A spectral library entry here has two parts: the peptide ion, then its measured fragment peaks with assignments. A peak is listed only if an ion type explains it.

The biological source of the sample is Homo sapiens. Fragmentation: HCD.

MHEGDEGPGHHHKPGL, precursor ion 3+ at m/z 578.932
269.108 -> I=100 <b2+>
286.177 -> I=87 <y3+>
110.072 -> I=62 <Imm-H>
535.252 -> I=51 <y15+++>
733.845 -> I=37 <y14++>
669.323 -> I=25 <y13++>
398.150 -> I=22 <b3+>
155.082 -> I=20 <internal-GP>
241.113 -> I=19 <a2+>
266.162 -> I=19 <internal-HK>
724.839 -> I=19 <y14-H2O++>
414.273 -> I=18 <y4+>
104.054 -> I=15 <Imm-M>
518.777 -> I=12 <y10++>
802.877 -> I=12 <y15++ isotope>
551.331 -> I=11 <y5+>
267.110 -> I=11 <internal-HE>
802.374 -> I=11 <y15++>
275.126 -> I=10 <internal-HH>
344.699 -> I=10 <y6++>
583.300 -> I=9 <y11++>
688.394 -> I=9 <y6+>
403.221 -> I=8 <internal-HHK>
573.260 -> I=7 <precursor-NH3+++>
1047.402 -> I=6 <b10+>
490.264 -> I=5 <y9++>
574.294 -> I=5 <y11-H2O++>
413.230 -> I=5 <y7++>
570.200 -> I=5 <b5+>
239.114 -> I=5 <internal-HE-CO>
694.357 -> I=4 <internal-PGHHHK>
910.338 -> I=4 <b9+>
756.262 -> I=4 <b7+>
Confidence: very strong

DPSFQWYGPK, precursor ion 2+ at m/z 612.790
301.188 -> I=100 <y3+>
185.093 -> I=74 <a2+>
464.252 -> I=66 <y4+>
120.081 -> I=61 <Imm-F>
244.166 -> I=44 <y2+>
650.331 -> I=43 <y5+>
282.109 -> I=38 <b3-H2O+>
213.088 -> I=31 <b2+>
761.366 -> I=30 <y6-NH3+>
1012.493 -> I=30 <y8+>
925.458 -> I=28 <y7+>
136.076 -> I=25 <Imm-Y>
778.390 -> I=24 <y6+>
129.103 -> I=23 <y1-H2O+>
300.120 -> I=22 <b3+>
207.113 -> I=22 <internal-SF-CO>
147.113 -> I=19 <y1+>
101.072 -> I=19 <Imm-Q>
195.077 -> I=18 <b2-H2O+>
159.092 -> I=17 <Imm-W>
226.156 -> I=15 <y2-H2O+>
276.134 -> I=15 <internal-FQ>
127.087 -> I=14 <internal-GP-CO>
155.082 -> I=13 <internal-GP>
363.168 -> I=12 <internal-SFQ>
130.087 -> I=12 <y1-NH3+>
235.108 -> I=10 <internal-SF>
283.176 -> I=6 <y3-H2O+>
549.247 -> I=6 <internal-SFQW>
345.156 -> I=5 <internal-SFQ-H2O>
Confidence: very strong

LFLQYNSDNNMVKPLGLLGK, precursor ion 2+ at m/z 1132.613
697.462 -> I=100 <y7+>
261.160 -> I=62 <b2+>
233.165 -> I=37 <a2+>
825.554 -> I=35 <y8+>
487.324 -> I=23 <y5+>
317.219 -> I=23 <y3+>
1599.855 -> I=21 <y15+>
242.150 -> I=19 <internal-LQ>
204.134 -> I=17 <y2+>
1485.822 -> I=16 <y14+>
494.333 -> I=15 <internal-PLGLL>
381.250 -> I=14 <internal-PLGL>
1002.530 -> I=13 <y18++>
374.244 -> I=13 <b3+>
389.218 -> I=13 <internal-FLQ>
1124.101 -> I=12 <precursor-NH3++>
120.081 -> I=11 <Imm-F>
1762.910 -> I=11 <y16+>
1283.742 -> I=11 <y12+>
937.483 -> I=11 <y17-NH3++>
924.622 -> I=10 <y9+>
881.960 -> I=6 <y16++>
502.303 -> I=6 <b4+>
129.103 -> I=5 <y1-H2O+>
665.365 -> I=5 <b5+>
945.987 -> I=5 <y17++>
1398.787 -> I=4 <y13+>
1055.651 -> I=4 <y10+>
430.298 -> I=4 <y4+>
994.023 -> I=4 <y18-NH3++>
405.214 -> I=4 <internal-LQY>
1169.704 -> I=4 <y11+>
268.168 -> I=4 <internal-PLG>
Confidence: very strong

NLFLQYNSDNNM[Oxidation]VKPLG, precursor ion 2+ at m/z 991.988
375.203 -> I=100 <b3+>
120.081 -> I=52 <Imm-F>
200.140 -> I=41 <a2+>
228.135 -> I=40 <b2+>
286.176 -> I=38 <y3+>
414.272 -> I=30 <y4+>
1367.625 -> I=18 <y12+>
1204.569 -> I=18 <y11+>
136.076 -> I=17 <Imm-Y>
211.144 -> I=14 <internal-PL>
183.150 -> I=13 <internal-PL-CO>
261.160 -> I=11 <internal-LF>
488.288 -> I=11 <b4+>
233.165 -> I=10 <internal-LF-CO>
1090.522 -> I=10 <y10+>
389.221 -> I=9 <internal-FLQ>
242.151 -> I=8 <internal-LQ>
358.175 -> I=8 <b3-NH3+>
357.192 -> I=7 <b3-H2O+>
1303.632 -> I=7 <y12-CH4SO+>
1495.697 -> I=7 <y13+>
888.458 -> I=6 <y8+>
616.347 -> I=6 <b5+>
1003.486 -> I=6 <y9+>
779.401 -> I=6 <b6+>
347.209 -> I=5 <a3+>
774.420 -> I=5 <y7+>
396.263 -> I=5 <y4-H2O+>
1140.567 -> I=5 <y11-CH4SO+>
1608.756 -> I=5 <y14+>
762.379 -> I=4 <b6-NH3+>
262.086 -> I=2 <internal-NM[Oxidation]>
739.342 -> I=2 <y13-H2O++>
660.382 -> I=2 <y6+>
339.240 -> I=2 <internal-KPL>
Confidence: very strong

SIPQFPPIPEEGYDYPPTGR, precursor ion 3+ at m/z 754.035
527.293 -> I=100 <y5+>
690.356 -> I=65 <y6+>
226.118 -> I=43 <internal-PQ>
430.240 -> I=31 <y4+>
680.375 -> I=30 <internal-PQFPPI>
373.187 -> I=28 <internal-PQF>
136.075 -> I=23 <Imm-Y>
227.102 -> I=22 <internal-PE>
805.385 -> I=20 <y7+>
308.196 -> I=18 <internal-PPI>
264.150 -> I=18 <y5++>
199.108 -> I=17 <internal-PT>
356.144 -> I=17 <internal-PEE>
173.128 -> I=16 <a2+>
691.256 -> I=14 <internal-PEEGYD>
1025.468 -> I=12 <y9+>
1154.505 -> I=9 <y10+>
690.809 -> I=8 <y12++>
844.400 -> I=8 <y15++>
1380.595 -> I=8 <y12+>
470.240 -> I=7 <internal-PQFP>
413.166 -> I=7 <internal-PEEG>
555.290 -> I=6 <b5-H2O+>
573.304 -> I=6 <b5+>
968.444 -> I=6 <y8+>
510.266 -> I=6 <y5-NH3+>
455.261 -> I=5 <internal-FPPI>
232.140 -> I=5 <y2+>
408.224 -> I=4 <b4-H2O+>
198.123 -> I=4 <internal-PQ-CO>
195.113 -> I=4 <internal-PP>
215.624 -> I=4 <y4++>
175.118 -> I=3 <y1+>
880.492 -> I=3 <b8+>
201.123 -> I=3 <b2+>
336.118 -> I=3 <internal-GYD>
251.101 -> I=3 <internal-YD-CO>
465.163 -> I=3 <internal-EGYD>
333.189 -> I=2 <y3+>
681.802 -> I=2 <y12-H2O++>
279.097 -> I=2 <internal-YD>
672.344 -> I=1 <y6-H2O+>
Confidence: very strong